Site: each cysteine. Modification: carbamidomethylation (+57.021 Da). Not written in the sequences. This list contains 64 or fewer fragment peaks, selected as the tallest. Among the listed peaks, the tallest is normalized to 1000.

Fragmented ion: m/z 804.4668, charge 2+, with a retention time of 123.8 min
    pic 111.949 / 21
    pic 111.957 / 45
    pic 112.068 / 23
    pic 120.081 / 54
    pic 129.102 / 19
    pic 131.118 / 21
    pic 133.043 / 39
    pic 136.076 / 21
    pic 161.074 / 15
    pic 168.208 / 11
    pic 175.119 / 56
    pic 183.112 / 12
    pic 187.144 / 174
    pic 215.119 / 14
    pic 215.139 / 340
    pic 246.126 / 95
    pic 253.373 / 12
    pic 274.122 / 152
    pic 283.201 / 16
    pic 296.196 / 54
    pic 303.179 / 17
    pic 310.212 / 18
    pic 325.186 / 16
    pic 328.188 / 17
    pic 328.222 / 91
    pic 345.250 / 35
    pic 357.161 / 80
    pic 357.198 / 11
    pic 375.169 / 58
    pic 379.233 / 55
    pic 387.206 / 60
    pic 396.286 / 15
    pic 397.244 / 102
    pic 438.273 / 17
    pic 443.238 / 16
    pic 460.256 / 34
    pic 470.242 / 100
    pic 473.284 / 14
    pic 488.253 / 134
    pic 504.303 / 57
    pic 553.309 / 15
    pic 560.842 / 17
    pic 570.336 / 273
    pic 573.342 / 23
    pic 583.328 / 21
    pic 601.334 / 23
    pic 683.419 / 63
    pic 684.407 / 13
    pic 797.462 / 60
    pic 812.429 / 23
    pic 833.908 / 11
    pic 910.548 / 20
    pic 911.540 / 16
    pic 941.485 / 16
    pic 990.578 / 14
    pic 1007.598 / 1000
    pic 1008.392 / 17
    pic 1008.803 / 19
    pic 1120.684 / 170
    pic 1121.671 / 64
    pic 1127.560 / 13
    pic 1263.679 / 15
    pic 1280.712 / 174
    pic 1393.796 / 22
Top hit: TLICLPLNLPGIQR (99%)
Chemical formula: C72H126N20O19S; Calculated monoisotopic mass: 1606.9229 Da; Explained intensity: 78%; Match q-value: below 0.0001; Observed mass: 1606.919 Da
Marked peaks: imm(C(cam)) at 133.043, y1 at 175.119, a2 at 187.144, b2 at 215.139, internal IC-CO at 246.126, internal IC at 274.122, y2 at 303.179, b3-H2O at 310.212, internal PLN at 325.186, b3 at 328.222, internal LIC at 387.206, internal LPLN at 438.273, a4 at 460.256, b4-H2O at 470.242, y4 at 473.284, b4 at 488.253, y9^2+ at 504.303, y5-NH3 at 553.309, y10^2+ at 560.842, y5 at 570.336, a5 at 573.342, b5-H2O at 583.328, b5 at 601.334, y6 at 683.419, y7 at 797.462, y8 at 910.548, y9-NH3 at 990.578, y9 at 1007.598, y10 at 1120.684, y11-NH3 at 1263.679, y11 at 1280.712, y12 at 1393.796

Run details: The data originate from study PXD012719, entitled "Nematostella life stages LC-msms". This one is from Nematostella vectensis. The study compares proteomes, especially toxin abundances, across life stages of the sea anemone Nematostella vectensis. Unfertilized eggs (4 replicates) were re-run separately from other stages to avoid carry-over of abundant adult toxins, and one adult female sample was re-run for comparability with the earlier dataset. For digestion, trypsin was used. Recorded with HCD fragmentation (instrument: Q Exactive).